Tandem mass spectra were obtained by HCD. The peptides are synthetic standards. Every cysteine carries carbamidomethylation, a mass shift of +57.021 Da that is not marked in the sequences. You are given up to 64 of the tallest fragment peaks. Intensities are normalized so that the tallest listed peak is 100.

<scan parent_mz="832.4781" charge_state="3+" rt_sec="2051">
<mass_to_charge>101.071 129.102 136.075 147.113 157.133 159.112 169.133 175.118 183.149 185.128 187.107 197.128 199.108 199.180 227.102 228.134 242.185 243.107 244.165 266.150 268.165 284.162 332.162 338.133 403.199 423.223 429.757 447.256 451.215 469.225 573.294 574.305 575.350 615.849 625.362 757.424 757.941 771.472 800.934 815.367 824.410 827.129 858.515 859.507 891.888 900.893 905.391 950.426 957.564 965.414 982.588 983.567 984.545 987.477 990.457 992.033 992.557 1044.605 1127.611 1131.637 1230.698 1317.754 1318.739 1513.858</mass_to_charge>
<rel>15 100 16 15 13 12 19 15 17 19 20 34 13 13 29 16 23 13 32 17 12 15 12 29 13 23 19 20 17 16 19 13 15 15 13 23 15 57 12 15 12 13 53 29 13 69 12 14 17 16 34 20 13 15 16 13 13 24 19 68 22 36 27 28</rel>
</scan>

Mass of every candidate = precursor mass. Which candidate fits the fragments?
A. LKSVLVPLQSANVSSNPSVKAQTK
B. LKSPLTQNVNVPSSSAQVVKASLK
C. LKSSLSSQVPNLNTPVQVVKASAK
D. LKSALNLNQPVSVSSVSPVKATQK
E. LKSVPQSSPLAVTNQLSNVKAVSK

LKSALNLNQPVSVSSVSPVKATQK, choice D. Tally of matched b and y ions: 7 for A, 4 for B, 3 for C, 18 for D and 4 for E.

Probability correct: 0.99
Fragment ions: 147.113 (y1); 447.256 (y4); 575.350 (y5); 771.472 (y7); 858.515 (y8); 429.757 (y8^2); 957.564 (y9); 1044.605 (y10); 1131.637 (y11); 1230.698 (y12); 615.849 (y12^2); 1317.754 (y13); 1513.858 (y15); 757.424 (y15^2); 992.033 (y19^2); 1127.611 (y22^2); 242.185 (b2); 982.588 (b9); 129.102 (y1-18); 266.150 (internal PVS-18); 284.162 (internal PVS); 625.362 (internal PVKATQ); 101.071 (immonium Q)